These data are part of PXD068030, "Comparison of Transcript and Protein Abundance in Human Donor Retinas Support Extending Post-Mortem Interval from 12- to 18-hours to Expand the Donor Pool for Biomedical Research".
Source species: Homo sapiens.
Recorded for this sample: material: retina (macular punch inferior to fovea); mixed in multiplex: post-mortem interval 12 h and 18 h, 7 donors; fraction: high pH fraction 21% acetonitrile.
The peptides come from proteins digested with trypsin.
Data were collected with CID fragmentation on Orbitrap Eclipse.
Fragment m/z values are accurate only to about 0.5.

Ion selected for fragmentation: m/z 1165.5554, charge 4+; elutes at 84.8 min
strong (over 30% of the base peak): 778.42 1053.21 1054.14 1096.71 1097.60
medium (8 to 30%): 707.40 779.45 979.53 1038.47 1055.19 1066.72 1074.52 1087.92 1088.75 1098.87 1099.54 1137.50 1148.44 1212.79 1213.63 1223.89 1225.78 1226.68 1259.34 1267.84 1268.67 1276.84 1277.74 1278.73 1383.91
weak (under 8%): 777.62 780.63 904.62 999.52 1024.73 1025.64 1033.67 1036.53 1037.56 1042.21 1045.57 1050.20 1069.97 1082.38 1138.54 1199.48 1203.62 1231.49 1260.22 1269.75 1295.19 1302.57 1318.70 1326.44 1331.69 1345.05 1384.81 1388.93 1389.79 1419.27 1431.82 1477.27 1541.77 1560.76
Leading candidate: (tmtpro)-SDTVAPGTGIDLEFDADVQTMSPEASEYETC(cam)YVTSHK(tmtpro)
P(correct): 90%
Other contenders: none
Formula: C188[13C]14H310N44[15N]4O73S2 | Calculated monoisotopic mass: 4658.1813 Da | Explained intensity: 45% | Cleavages seen: 13 of 36 | Source protein: Cleavage stimulation factor subunit 1 (CSTF1, Q05048) | Location: 72-108 | Neutral mass: 4658.192 Da | Residues whose order the peaks leave open: S1-V4, P6-T8, G9-D11, F14-D15, D17-V18, T20-M21, P23-C31, Y32-K37
Explained peaks:
y6: 1038.47
y15^2: 1053.21
y16^2: 1096.71
y18^2: 1212.79
y19^2: 1276.84
y21^2: 1383.91
y22^2: 1419.27
b4: 707.40
b5: 778.42
b8: 1033.67
b11: 1318.70
b12: 1431.82
b13: 1560.76
b21-H2O^2: 1225.78
b5 isotope: 779.45